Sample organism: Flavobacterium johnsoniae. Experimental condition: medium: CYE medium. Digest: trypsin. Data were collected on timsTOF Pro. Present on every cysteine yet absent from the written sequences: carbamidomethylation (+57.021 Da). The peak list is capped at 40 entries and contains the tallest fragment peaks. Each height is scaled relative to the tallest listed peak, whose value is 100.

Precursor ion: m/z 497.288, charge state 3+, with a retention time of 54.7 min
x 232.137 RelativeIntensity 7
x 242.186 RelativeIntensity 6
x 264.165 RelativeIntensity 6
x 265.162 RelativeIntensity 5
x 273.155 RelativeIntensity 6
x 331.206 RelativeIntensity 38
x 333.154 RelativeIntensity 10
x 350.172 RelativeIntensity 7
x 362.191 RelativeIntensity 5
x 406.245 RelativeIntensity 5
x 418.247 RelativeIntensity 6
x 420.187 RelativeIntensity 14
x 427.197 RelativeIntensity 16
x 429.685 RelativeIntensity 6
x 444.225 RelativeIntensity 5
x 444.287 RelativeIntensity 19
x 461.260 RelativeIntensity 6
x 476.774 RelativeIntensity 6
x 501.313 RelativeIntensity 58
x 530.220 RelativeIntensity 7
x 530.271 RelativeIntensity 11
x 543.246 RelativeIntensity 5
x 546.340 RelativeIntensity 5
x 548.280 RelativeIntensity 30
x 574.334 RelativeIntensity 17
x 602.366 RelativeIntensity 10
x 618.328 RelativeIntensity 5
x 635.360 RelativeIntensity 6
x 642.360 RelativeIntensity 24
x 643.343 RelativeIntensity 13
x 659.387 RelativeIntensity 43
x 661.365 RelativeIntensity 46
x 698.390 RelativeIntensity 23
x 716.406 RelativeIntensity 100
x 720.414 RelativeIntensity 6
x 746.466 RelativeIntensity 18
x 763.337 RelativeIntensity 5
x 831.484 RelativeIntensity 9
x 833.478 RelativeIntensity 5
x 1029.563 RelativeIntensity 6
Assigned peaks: 232.14 (y2); 331.21 (y3); 444.29 (y4); 501.31 (y5); 602.37 (y6); 659.39 (y7); 716.41 (y8); 242.19 (b2); 574.33 (b6); 661.37 (b7); 831.48 (b9); 642.36 (y7-17); 698.39 (y8-18); 406.25 (y9-18^2); 546.34 (a6); 333.15 (int. GFGA)
Sequence: LKGFGASIGGTGLVGR - 0.99
Formula: C66H112N20O19
Explained intensity: 67%
Bond coverage: 10 of 15
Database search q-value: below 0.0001